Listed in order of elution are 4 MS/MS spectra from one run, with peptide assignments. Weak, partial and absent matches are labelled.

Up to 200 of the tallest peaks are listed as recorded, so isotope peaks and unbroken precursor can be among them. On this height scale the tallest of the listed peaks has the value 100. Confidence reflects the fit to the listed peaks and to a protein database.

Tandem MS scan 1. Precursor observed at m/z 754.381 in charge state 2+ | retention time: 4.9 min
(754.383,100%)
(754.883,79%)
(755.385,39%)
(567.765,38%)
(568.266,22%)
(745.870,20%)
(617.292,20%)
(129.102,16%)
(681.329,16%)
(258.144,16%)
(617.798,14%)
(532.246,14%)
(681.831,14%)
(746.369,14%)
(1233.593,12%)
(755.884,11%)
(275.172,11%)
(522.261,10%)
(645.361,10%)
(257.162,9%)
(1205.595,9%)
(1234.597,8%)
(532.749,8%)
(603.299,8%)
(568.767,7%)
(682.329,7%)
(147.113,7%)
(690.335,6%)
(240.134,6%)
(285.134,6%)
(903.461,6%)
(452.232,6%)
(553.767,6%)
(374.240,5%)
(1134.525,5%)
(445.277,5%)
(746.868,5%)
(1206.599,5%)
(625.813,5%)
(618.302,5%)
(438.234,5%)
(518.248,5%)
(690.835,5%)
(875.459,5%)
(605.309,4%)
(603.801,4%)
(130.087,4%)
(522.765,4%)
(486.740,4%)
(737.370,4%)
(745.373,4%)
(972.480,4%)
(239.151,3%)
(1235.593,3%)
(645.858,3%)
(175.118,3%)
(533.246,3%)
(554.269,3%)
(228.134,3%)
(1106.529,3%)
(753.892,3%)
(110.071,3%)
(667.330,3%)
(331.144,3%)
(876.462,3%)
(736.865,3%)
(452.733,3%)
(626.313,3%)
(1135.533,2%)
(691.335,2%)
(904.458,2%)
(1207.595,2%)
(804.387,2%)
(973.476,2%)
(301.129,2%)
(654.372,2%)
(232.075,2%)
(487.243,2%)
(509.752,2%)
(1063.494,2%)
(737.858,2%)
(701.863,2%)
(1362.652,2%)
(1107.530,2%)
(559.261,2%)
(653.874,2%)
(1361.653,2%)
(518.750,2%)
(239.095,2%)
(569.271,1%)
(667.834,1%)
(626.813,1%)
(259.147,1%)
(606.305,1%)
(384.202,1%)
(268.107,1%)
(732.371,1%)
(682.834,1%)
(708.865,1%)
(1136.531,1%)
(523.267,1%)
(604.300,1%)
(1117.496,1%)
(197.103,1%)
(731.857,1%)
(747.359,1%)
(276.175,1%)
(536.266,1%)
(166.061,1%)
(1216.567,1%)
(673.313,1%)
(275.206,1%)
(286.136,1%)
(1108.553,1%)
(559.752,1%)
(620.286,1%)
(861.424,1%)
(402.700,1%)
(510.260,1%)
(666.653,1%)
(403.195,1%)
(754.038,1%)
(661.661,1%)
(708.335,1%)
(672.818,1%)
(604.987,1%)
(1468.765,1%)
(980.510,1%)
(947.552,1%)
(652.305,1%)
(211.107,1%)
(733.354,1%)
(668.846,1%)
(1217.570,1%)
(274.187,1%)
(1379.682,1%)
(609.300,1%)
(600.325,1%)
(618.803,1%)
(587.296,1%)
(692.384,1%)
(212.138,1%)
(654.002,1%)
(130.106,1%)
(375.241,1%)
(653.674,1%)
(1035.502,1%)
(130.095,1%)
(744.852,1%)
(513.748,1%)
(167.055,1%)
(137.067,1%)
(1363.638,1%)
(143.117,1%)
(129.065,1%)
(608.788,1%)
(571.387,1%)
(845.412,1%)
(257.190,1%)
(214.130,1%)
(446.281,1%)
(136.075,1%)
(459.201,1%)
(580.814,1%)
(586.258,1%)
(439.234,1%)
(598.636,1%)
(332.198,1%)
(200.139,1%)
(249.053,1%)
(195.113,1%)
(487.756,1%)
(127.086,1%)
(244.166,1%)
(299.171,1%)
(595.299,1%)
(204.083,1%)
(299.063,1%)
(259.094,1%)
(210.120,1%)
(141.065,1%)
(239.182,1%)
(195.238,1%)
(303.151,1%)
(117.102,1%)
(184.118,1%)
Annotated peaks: y1+ (147.113), y2+ (275.172), y3+ (374.240), y4+ (445.277), y5+ (605.309), b2+ (214.130), b4+ (536.266), b7+ (804.387), b7++ (402.700), b8+ (903.461), b8++ (452.232), b9+ (1063.494), b9++ (532.246), b10+ (1134.525), b10++ (567.765), b11+ (1233.593), b12+ (1361.653), b12++ (681.329), y1-H2O+ (129.102), y1-NH3+ (130.087), y2-H2O+ (257.162), y2-NH3+ (258.144), b2-NH3+ (197.103), b6-NH3+ (673.313), b10-NH3+ (1117.496), b11-NH3+ (1216.567), b11-NH3++ (608.788), b12-NH3++ (672.818), a8+ (875.459), a10+ (1106.529), a11+ (1205.595), precursor-H2O++ (745.373), precursor-NH3++ (745.870), precursor++ (754.383), int. VQ-CO (200.139), int. C(+57.02)A-CO (204.083), int. VQ (228.134), int. C(+57.02)A (232.075), int. AVQ (299.171), int. VC(+57.02)A (331.144), int. C(+57.02)AVQ (459.201), imm(H) (110.071), y1-H2O+ isotope (130.106), y2-NH3+ isotope (259.147), y2+ isotope (276.175), y3+ isotope (375.241), y4+ isotope (446.281), b8++ isotope (452.733), b9++ isotope (532.749), b9++ 2nd isotope (533.246), b10++ isotope (568.266), b10++ 2nd isotope (568.767), b10++ 3rd isotope (569.271), b12++ isotope (681.831), b12++ 2nd isotope (682.329), b12++ 3rd isotope (682.834), precursor-NH3++ isotope (746.369), precursor-NH3++ 2nd isotope (746.868), precursor++ isotope (754.883), precursor++ 2nd isotope (755.385), precursor++ 3rd isotope (755.884), a8+ isotope (876.462), b8+ isotope (904.458), a10+ isotope (1107.530), b10+ isotope (1135.533), b10+ 2nd isotope (1136.531), a11+ isotope (1206.599), a11+ 2nd isotope (1207.595), b11-NH3+ isotope (1217.570), b11+ isotope (1234.597), b11+ 2nd isotope (1235.593), b12+ isotope (1362.652)
Possible sequences:
#1 GRQH(+57.02)GPNVC(+57.02)AVQK, moderate, 65%
#2 (+57.02)-GRQHGPNVC(+57.02)AVQK, very low, 5%
#3 anything else, very low, 30%

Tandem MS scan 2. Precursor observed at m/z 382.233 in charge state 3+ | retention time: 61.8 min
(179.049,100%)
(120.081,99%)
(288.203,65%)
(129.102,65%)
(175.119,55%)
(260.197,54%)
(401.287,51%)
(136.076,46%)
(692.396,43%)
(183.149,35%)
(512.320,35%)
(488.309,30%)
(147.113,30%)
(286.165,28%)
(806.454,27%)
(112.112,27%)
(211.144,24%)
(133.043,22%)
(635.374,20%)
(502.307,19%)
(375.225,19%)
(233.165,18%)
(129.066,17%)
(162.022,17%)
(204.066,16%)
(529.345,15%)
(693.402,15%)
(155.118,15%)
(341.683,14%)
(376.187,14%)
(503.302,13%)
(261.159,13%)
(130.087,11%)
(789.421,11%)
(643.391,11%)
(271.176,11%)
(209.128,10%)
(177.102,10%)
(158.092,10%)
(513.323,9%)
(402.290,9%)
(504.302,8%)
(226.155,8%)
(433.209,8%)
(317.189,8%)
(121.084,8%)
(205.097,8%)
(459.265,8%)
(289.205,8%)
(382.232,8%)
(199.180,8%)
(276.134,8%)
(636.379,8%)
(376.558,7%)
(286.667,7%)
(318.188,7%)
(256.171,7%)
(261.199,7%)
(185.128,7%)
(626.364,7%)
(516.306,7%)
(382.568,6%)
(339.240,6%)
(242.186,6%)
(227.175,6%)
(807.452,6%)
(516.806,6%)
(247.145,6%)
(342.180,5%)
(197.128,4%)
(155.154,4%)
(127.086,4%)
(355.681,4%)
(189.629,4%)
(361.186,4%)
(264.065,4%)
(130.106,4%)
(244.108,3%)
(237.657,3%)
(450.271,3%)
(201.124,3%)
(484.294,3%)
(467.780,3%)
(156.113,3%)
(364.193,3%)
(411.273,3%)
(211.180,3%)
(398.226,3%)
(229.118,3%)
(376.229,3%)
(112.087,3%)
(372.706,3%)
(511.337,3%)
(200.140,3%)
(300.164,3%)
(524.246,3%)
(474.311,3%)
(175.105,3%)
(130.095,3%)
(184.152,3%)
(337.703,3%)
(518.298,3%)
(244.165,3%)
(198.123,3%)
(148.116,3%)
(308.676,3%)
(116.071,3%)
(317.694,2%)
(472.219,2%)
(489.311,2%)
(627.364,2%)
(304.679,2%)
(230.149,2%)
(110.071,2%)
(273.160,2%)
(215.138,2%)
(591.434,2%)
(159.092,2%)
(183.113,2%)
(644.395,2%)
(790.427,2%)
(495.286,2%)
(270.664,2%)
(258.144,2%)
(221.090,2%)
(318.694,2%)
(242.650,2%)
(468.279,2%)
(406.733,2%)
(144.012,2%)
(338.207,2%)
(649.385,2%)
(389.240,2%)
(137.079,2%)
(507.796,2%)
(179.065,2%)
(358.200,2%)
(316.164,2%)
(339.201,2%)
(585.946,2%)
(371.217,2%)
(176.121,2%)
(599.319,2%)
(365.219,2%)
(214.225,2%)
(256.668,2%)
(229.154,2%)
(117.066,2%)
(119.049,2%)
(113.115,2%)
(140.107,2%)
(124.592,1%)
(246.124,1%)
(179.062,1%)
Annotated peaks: y1+ (175.119), y2+ (288.203), y3+ (401.287), y4+ (529.345), y5+ (643.391), y6+ (806.454), y7++ (467.780), y8++ (503.302), b1+ (140.107), b2+ (211.144), b3+ (339.240), b4+ (502.307), b5++ (308.676), b6++ (372.706), y1-NH3+ (158.092), y2-NH3+ (271.176), y4-H2O+ (511.337), y4-NH3+ (512.320), y4-NH3++ (256.668), y5-NH3+ (626.364), y6-NH3+ (789.421), y7-NH3++ (459.265), b4-H2O+ (484.294), b4-H2O++ (242.650), b5-NH3+ (599.319), b5-NH3++ (300.164), b6-NH3++ (364.193), a1+ (112.112), a2+ (183.149), a4+ (474.311), precursor-NH3+++ (376.558), precursor+++ (382.232), imm(R-NH3) (112.087), imm(Y) (136.076), a1+ isotope (113.115), imm(Y) isotope (137.079), y1+ isotope (176.121), a2+ isotope (184.152), y2+ isotope (289.205), precursor+++ isotope (382.568), y3+ isotope (402.290), y7++ isotope (468.279), y4-NH3+ isotope (513.323), y5-NH3+ isotope (627.364), y5+ isotope (644.395), y6-NH3+ isotope (790.427), y6+ isotope (807.452)
Possible sequences:
#1 (+26.02)-LAKYNQLLR, high, 85%
#2 anything else, very low, 15%
Intensity explained: 37%; Bond coverage: 8 of 8; Order taken from the database: none

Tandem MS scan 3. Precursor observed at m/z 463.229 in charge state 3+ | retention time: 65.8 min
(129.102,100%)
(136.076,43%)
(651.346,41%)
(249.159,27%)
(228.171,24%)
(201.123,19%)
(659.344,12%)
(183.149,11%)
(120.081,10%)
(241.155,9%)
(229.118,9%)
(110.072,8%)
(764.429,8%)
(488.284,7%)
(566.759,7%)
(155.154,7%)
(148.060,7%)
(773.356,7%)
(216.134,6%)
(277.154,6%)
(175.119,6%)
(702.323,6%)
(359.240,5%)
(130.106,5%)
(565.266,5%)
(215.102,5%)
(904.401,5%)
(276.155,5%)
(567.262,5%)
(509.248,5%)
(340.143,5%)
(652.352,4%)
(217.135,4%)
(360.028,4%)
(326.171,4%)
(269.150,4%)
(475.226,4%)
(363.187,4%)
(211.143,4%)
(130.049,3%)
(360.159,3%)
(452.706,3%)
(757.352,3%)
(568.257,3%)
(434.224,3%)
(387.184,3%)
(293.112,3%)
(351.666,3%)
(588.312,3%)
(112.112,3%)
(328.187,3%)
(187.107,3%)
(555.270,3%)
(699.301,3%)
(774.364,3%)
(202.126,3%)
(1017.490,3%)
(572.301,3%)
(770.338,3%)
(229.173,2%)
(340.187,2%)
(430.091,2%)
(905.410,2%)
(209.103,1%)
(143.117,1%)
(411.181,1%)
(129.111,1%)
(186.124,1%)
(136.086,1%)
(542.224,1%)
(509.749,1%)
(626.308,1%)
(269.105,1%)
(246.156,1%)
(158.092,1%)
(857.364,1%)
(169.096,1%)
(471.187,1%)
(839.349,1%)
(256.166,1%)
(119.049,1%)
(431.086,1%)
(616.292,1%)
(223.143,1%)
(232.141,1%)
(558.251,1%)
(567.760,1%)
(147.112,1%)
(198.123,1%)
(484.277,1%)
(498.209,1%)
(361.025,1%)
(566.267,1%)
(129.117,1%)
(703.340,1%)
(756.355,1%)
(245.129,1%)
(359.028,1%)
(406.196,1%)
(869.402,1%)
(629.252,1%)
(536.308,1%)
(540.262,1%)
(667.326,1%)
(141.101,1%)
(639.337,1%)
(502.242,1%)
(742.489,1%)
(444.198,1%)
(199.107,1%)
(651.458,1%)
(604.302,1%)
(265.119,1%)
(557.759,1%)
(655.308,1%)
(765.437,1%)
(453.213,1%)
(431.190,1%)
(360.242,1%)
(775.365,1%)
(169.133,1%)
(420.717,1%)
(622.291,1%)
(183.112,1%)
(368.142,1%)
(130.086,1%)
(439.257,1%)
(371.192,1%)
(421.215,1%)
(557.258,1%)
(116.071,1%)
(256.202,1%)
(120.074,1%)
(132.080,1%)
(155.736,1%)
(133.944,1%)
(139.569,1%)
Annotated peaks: y1+ (148.060), y2+ (276.155), y3+ (363.187), y4+ (434.224), y5+ (565.266), y6+ (702.323), y6++ (351.666), y7+ (773.356), y7++ (387.184), y8+ (904.401), y8++ (452.706), y9+ (1017.490), y9++ (509.248), y10++ (566.759), y11++ (616.292), b2+ (256.166), b3+ (371.192), b4+ (484.277), y1-H2O+ (130.049), y4-NH3++ (209.103), y10-H2O++ (557.759), y10-NH3++ (558.251), a1+ (129.102), a2+ (228.171), int. VDL (328.187), int. MAH (340.143), int. DLM (360.159), int. AHMA (411.181), int. MAHM (471.187), imm(H) (110.072), a2+ isotope (229.173), y9++ isotope (509.749), y5+ isotope (566.267), y10++ isotope (567.262), y10++ 2nd isotope (567.760), y7+ isotope (774.364), y7+ 2nd isotope (775.365), y8+ isotope (905.410)
Possible sequences:
#1 (+57.02)-VVDLMAHMASKE, high, 85%
#2 anything else, very low, 15%
Intensity explained: 40%; Bond coverage: 11 of 11; Order taken from the database: none

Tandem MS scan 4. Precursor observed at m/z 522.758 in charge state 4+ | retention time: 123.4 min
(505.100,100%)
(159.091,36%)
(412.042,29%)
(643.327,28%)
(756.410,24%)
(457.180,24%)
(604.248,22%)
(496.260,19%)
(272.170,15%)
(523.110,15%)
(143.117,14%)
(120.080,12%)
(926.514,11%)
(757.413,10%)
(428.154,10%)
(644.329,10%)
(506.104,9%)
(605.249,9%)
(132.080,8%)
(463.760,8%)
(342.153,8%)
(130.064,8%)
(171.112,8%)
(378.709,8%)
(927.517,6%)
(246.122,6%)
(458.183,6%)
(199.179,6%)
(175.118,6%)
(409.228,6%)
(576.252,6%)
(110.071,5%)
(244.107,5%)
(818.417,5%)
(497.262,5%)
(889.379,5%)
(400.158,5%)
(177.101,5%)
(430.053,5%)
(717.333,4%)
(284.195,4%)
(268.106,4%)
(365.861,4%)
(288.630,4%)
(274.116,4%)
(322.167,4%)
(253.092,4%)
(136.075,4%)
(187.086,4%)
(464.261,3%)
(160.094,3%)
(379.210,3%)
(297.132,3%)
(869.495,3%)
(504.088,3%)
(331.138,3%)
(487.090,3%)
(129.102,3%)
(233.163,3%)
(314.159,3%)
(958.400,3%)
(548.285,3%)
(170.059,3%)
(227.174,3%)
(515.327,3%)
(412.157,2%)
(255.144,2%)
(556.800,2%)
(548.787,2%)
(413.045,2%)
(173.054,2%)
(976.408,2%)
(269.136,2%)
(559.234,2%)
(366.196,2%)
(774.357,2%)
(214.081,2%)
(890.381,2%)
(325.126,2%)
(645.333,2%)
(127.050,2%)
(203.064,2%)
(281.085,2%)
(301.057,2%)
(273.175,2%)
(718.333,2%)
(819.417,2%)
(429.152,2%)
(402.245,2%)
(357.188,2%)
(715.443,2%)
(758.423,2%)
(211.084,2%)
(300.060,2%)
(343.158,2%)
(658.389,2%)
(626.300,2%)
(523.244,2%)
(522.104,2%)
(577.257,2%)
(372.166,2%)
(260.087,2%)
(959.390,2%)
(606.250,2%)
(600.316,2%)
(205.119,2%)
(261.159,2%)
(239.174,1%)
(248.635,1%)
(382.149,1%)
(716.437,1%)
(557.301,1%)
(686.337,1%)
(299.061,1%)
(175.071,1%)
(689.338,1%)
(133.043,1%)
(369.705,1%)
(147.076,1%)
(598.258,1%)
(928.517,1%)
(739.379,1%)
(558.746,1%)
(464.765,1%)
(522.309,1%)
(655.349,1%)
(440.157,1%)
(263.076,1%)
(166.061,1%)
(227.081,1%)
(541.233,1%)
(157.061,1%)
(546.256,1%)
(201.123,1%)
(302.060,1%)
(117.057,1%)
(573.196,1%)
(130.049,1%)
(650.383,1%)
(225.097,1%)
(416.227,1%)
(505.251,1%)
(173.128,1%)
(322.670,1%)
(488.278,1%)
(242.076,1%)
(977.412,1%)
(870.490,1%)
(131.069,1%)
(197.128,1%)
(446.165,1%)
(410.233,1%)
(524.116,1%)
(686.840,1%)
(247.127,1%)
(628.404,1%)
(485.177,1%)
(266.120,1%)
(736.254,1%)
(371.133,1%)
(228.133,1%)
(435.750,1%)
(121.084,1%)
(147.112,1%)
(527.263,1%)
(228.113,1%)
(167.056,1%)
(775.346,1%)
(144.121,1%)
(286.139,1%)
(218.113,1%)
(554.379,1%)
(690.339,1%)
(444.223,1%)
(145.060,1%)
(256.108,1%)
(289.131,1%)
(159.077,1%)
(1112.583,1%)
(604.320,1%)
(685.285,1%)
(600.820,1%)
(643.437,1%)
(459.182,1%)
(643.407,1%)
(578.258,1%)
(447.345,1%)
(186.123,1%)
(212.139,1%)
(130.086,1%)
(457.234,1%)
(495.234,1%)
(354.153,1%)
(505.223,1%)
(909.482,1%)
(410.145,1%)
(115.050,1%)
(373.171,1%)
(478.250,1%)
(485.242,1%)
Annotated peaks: y1+ (175.118), y2+ (272.170), y3+ (409.228), y3++ (205.119), y4+ (496.260), y4++ (248.635), y5+ (643.327), y5++ (322.167), y6+ (756.410), y6++ (378.709), y7+ (869.495), y8+ (926.514), y8++ (463.760), y9+ (1112.583), y9++ (556.800), y10++ (600.316), y12++ (686.337), b2+ (342.153), b3+ (457.180), b4+ (604.248), b5+ (717.333), b6+ (774.357), b7+ (889.379), b8+ (976.408), y2-NH3+ (255.144), y4-H2O+ (478.250), y5-NH3+ (626.300), y6-NH3+ (739.379), y6-H2O++ (369.705), y8-NH3+ (909.482), y9-NH3++ (548.285), b8-H2O+ (958.400), a1+ (177.101), a2+ (314.159), a4+ (576.252), a5+ (689.338), int. LG-CO (143.117), int. GD-CO (145.060), int. LG (171.112), int. GD (173.054), int. DS-CO (175.071), int. IL-CO (199.179), int. DS (203.064), int. SH (225.097), int. IL (227.174), int. FL-CO (233.163), int. GDS-H2O (242.076), int. WG (244.107), int. SW-CO (246.122), int. HD (253.092), int. SW-H2O (256.108), int. GDS (260.087), int. FL (261.159), int. SW (274.116), int. GIL (284.195), int. LGD (286.139), int. SWG (331.138), int. FSH-H2O (354.153), int. WGI (357.188), int. FSH (372.166), int. LGDS (373.171), int. HDF (400.158), int. SWGI (444.223), int. GDSW (446.165), imm(H) (110.071), imm(F) (120.080), imm(W) (159.091), imm(F) isotope (121.084), int. LG-CO isotope (144.121), imm(W) isotope (160.094), int. SW-CO isotope (247.127), y2+ isotope (273.175), y5++ isotope (322.670), b2+ isotope (343.158), y6++ isotope (379.210), y3+ isotope (410.233), b3+ isotope (458.183), b3+ 2nd isotope (459.182), y8++ isotope (464.261), y8++ 2nd isotope (464.765), y4+ isotope (497.262), y9-NH3++ isotope (548.787), y9++ isotope (557.301), a4+ isotope (577.257), a4+ 2nd isotope (578.258), y10++ isotope (600.820), b4+ isotope (605.249), b4+ 2nd isotope (606.250), y5+ isotope (644.329), y5+ 2nd isotope (645.333), y12++ isotope (686.840), a5+ isotope (690.339), b5+ isotope (718.333), y6+ isotope (757.413), y6+ 2nd isotope (758.423), b7+ isotope (890.381), y8+ isotope (927.517), y8+ 2nd isotope (928.517), b8+ isotope (977.412)
Possible sequences:
#1 (+57.02)-FHDFLGDSWGILFSHPR, low, 40%
#2 FH(+57.02)DFLGDSWGILFSHPR, very low, 30%
#3 anything else, very low, 30%

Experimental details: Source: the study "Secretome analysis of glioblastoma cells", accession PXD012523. Species: Homo sapiens. The study asks which proteins glioblastoma cells secrete under hypoxia in a PERK-dependent way. Conditioned serum-free media from LN308 cells were collected after 72 h under hypoxia or normoxia, with or without the PERK inhibitor GSK2606414, and analysed by label-free shotgun proteomics. Sample conditions: strain: LN308 glioblastoma cell line; material: conditioned medium (secretome); medium: serum-free DMEM; extract: ethanol-precipitated proteins, tryptic digest. Enzymatic digestion was performed using trypsin. Fragmentation was carried out by HCD, with Q Exactive as the instrument.